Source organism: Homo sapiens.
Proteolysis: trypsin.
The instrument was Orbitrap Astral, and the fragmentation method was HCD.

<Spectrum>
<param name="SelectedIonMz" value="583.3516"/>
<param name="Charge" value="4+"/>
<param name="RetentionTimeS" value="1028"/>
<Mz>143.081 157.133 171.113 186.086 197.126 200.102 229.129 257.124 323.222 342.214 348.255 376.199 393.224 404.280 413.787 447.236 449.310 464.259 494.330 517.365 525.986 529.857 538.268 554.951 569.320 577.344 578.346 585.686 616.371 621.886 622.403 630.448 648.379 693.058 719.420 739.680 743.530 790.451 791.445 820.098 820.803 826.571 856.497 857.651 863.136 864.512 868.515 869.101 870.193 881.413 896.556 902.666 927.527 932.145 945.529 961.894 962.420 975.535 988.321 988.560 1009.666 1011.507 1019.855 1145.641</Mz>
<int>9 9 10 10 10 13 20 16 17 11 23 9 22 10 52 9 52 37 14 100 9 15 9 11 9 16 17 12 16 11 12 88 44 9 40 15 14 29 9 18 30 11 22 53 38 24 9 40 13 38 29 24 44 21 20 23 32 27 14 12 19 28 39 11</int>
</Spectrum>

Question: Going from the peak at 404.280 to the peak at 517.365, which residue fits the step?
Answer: The two peaks differ by 113.085; this matches leucine or isoleucine (L/I), residue mass 113.084.

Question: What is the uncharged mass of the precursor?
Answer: (m/z − 1.00728) × 4 = 2329.377 Da.

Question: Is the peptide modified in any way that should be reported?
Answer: The answer is yes: a TMTpro tag on the N-terminus.

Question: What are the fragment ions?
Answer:
y2-NH3 229.129
int. AQG 257.124
y3-NH3 376.199
y3 393.224
b1 404.280
y4-NH3 447.236
y4 464.259
b2 517.365
y5 577.344
b3 630.448
y6 648.379
y7 719.420
b4 743.530
y8 790.451
b5-H2O 826.571
y10 975.535
y12 1145.641

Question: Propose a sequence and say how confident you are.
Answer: [+304.2071]-VIILTAAAQGIGQAAALAFAR (0.99)